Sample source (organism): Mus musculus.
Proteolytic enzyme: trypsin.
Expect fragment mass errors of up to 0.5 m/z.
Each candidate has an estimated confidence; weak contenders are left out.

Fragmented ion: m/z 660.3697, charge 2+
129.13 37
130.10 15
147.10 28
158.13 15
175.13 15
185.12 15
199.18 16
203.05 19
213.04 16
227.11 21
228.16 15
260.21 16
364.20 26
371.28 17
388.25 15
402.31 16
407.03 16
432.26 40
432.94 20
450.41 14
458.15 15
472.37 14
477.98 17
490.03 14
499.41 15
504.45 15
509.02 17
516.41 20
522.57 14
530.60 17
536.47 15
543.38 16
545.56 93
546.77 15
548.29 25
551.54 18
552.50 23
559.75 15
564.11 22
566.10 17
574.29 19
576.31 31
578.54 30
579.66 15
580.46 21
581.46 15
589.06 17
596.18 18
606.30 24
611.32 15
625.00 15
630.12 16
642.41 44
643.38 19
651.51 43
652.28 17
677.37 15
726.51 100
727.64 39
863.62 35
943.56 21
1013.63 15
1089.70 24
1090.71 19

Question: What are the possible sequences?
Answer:
1. ETPEHPLKQLK	very high, 99%

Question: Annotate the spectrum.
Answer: y1-H2O at 129.13; y1 at 147.10; a2 at 203.05; b2-H2O at 213.04; y2 at 260.21; y3-NH3 at 371.28; y3 at 388.25; y7 2+ at 432.26; y4-NH3 at 499.41; y4 at 516.41; y9 2+ at 545.56; b5-H2O at 576.31; p-H2O 2+ at 651.51; y6 at 726.51; y6 isotope at 727.64; y7 at 863.62; y9 at 1089.70; y9 isotope at 1090.71

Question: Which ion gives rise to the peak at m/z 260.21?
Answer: The annotation at m/z 260.21 is y2, which stands for the last 2 residues (LK), charge 1+.

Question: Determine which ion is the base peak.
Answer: m/z 726.51 is due to y6, that is, the last 6 residues (PLKQLK), charge 1+.

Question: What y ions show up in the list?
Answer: y1, y2, y3, y4, y6, y7 and y9.